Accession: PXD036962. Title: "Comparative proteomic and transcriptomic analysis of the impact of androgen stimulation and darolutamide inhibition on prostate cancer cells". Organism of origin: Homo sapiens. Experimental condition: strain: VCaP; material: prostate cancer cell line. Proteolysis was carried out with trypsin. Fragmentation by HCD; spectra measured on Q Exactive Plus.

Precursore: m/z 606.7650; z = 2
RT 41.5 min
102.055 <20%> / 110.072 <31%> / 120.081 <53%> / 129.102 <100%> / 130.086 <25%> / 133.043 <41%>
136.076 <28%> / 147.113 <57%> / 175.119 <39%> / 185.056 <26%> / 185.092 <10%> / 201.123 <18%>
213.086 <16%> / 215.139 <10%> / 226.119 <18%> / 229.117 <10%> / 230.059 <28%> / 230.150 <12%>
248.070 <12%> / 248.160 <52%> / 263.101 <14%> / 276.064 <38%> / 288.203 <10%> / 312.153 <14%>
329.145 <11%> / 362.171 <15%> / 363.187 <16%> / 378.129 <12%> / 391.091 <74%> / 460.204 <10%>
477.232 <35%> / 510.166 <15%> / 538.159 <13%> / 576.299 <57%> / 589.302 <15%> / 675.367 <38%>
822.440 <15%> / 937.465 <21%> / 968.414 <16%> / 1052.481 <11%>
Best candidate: C(+57.02)DDFVVNDTK, confident
Modifications: carbamidomethylation on C1; Calculated mass: 1211.5129 Da; Explained intensity: 71%; Backbone bonds with an ion: 9 of 9; Protein: Ubiquitin carboxyl-terminal hydrolase 3 (USP3, Q9Y6I4); Location: 98-107; Protein's organism: Homo sapiens; Neutral mass: 1211.515 Da; Stretches of unproven order: none
Annotation: y1 (147.113); y2 (248.160); y3 (363.187); y4 (477.232); y5 (576.299); y6 (675.367); y7 (822.440); y8 (937.465); y9 (1052.481); b2 (276.064); b3 (391.091); b4 (538.159); y1-18 (129.102); y1-17 (130.086); y2-18 (230.150); y4-17 (460.204); a1 (133.043); a2 (248.070); a4 (510.166); internal-DF (263.101); internal-VND (329.145); internal-DFV (362.171); internal-DDF (378.129); imm. F (120.081)